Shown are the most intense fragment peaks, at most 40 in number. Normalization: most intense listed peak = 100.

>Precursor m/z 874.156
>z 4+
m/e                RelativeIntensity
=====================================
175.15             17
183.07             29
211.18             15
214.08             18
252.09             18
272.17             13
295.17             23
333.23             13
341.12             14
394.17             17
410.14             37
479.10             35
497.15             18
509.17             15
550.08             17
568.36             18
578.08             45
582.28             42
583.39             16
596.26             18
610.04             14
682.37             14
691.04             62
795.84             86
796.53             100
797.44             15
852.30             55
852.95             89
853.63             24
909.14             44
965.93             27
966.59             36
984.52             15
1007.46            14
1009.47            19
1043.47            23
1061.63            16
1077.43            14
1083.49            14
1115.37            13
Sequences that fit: none found

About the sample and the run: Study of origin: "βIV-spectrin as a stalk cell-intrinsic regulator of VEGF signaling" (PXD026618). Organism(s): Mus musculus. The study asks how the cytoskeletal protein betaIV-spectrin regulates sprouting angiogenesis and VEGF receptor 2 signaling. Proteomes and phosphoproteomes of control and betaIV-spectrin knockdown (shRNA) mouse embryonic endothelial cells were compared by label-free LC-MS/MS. Sample details: material: endothelial cells. Instrument: Orbitrap Fusion Lumos. The fragment scans are low resolution (about ±0.5 m/z).